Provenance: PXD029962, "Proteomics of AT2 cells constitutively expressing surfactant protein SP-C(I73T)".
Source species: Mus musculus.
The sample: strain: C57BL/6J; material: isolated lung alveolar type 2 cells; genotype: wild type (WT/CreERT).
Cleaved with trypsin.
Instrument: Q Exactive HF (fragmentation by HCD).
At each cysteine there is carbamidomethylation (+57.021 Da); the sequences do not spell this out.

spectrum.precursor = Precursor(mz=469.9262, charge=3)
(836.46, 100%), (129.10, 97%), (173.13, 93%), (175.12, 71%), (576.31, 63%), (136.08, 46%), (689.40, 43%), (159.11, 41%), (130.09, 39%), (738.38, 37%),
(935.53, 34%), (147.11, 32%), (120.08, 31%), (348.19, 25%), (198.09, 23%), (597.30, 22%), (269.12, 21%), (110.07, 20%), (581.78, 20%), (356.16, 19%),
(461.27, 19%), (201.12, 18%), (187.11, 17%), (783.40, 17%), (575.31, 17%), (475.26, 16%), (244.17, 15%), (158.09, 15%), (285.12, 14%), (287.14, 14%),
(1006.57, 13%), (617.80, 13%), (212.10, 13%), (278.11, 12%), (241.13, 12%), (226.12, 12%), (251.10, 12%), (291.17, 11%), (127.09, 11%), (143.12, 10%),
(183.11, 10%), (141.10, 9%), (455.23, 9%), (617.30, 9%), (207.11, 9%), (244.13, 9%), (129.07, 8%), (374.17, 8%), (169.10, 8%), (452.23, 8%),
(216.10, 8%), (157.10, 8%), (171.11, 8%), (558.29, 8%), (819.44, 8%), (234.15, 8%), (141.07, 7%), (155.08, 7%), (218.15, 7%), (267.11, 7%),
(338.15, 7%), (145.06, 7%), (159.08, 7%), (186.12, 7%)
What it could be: {"VSGGTAVFITGKDR": "very strong"}
Modifications: none; Chemical formula: C61H102N18O20; Monoisotopic mass: 1406.7518 Da; Precursor mass error: +3.5 ppm; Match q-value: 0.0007; Source protein: von Willebrand factor A domain-containing protein 5A (Vwa5a, Q99KC8); Measured neutral mass: 1406.757 Da
Explained peaks: [(175.12, "y1 +R"), (475.26, "y4 +GKD"), (576.31, "y5 +T"), (689.40, "y6 +I"), (836.46, "y7 +F"), (935.53, "y8 +V"), (1006.57, "y9 +A"), (187.11, "b2 +VS"), (244.13, "b3 +G"), (158.09, "y1-NH3"), (819.44, "y7-NH3"), (169.10, "b2-H2O"), (226.12, "b3-H2O"), (455.23, "b6-H2O"), (159.11, "a2"), (198.09, "internal GGT-H2O"), (216.10, "internal GGT"), (287.14, "internal GGTA"), (120.08, "Imm-F")]
Likely co-fragmented peptide: SLYNLGGSK, charge 2, m/z 469.75; its peaks: y1 147.11, b2 201.12, y2 234.15, y3 291.17, y4 348.19, y5 461.27, y6 575.31, y7 738.38